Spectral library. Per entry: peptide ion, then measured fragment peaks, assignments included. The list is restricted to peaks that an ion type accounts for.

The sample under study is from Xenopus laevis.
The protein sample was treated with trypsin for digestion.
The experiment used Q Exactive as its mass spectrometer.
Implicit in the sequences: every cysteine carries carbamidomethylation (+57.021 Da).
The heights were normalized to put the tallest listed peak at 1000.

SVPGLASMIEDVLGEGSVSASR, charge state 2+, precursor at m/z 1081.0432
'159.113' '103' a2
'175.119' '153' y1
'262.150' '150' y2
'268.165' '790' int PGL
'323.171' '199' b4-H2O
'333.188' '118' y3
'339.202' '518' int PGLA
'420.220' '381' y4
'426.232' '183' int PGLAS
'436.258' '124' b5-H2O
'519.292' '106' y5
'557.276' '172' int PGLASM
'663.341' '619' y7
'792.384' '176' y8
'849.405' '1000' y9
'962.488' '571' y10
'1061.557' '484' y11
'1176.582' '395' y12
'1287.625' '118' y13-H2O
'1305.624' '587' y13
'1418.707' '436' y14
'1549.753' '208' y15
'1636.787' '342' y16
'1707.817' '200' y17
Posterior probability: 0.99